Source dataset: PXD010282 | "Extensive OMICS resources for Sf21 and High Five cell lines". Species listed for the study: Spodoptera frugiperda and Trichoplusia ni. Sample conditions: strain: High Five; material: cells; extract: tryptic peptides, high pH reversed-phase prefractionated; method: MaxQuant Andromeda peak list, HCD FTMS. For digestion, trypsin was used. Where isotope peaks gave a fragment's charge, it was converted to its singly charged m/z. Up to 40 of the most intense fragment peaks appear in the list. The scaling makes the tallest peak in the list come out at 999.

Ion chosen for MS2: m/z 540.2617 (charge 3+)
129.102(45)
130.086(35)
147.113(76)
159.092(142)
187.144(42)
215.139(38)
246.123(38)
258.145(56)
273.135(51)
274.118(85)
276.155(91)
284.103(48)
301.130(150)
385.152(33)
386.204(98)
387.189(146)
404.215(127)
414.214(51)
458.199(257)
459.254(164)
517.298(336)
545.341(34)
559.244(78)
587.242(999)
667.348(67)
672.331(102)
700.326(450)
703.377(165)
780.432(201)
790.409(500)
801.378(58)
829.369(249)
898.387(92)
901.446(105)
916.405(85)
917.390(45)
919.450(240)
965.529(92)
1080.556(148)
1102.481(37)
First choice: RDADELESWIQEK (firm)
Modified residues: none
Chemical formula: C69H107N19O26
Theoretical neutral mass: 1617.7635 Da
Share of listed intensity explained: 80%
Cleavages seen: 9 of 12
Neutral mass: 1617.763 Da
Fragment annotation: y1-H2O = 129.102 | y1-NH3 = 130.086 | y1 = 147.113 | immonium W = 159.092 | internal-SW-CO = 246.123 | y2-H2O = 258.145 | internal-SW = 274.118 | y2 = 276.155 | y3-H2O = 386.204 | y3-NH3 = 387.189 | y3 = 404.215 | b4 = 458.199 | y4 = 517.298 | a5 = 559.244 | b5 = 587.242 | a6 = 672.331 | b6 = 700.326 | y5 = 703.377 | y6 = 790.409 | a7 = 801.378 | b7 = 829.369 | b8-H2O = 898.387 | y7-H2O = 901.446 | b8 = 916.405 | y7 = 919.450 | b9 = 1102.481